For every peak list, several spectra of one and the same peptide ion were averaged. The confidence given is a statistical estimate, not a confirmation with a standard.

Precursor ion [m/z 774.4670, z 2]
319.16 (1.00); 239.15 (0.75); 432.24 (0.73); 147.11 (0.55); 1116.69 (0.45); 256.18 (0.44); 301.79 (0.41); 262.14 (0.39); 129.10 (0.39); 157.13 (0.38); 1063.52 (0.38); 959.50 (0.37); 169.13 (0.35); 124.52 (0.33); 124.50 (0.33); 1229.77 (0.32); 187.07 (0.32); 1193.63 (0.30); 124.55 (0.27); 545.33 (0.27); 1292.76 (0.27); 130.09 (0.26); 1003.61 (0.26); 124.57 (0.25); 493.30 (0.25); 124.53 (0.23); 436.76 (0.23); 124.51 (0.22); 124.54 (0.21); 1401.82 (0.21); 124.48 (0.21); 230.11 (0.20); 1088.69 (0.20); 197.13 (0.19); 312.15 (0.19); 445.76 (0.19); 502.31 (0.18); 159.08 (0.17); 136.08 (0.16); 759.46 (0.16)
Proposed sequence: VRPVHTVTLLLGDK
Confidence in the match: near certain, 99%
Marked peaks:
| m/z | ion |
|---|---|
| 129.10 | y1-H2O+ |
| 130.09 | y1-NH3+ |
| 147.11 | y1+ |
| 169.13 | internal PV-CO |
| 197.13 | internal PV |
| 239.15 | b2-NH3+ |
| 256.18 | b2+ |
| 262.14 | y2+ |
| 319.16 | y3+ |
| 432.24 | y4+ |
| 436.76 | b8-H2O++ |
| 445.76 | b8++ |
| 493.30 | b9-H2O++ |
| 502.31 | b9++ |
| 545.33 | y5+ |
| 759.46 | y7+ |
| 1003.61 | b9+ |
| 1088.69 | a10+ |
| 1116.69 | b10+ |
| 1229.77 | b11+ |
| 1292.76 | y12+ |
| 1401.82 | b13+ |

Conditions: Species: Escherichia coli. Fragmentation by HCD.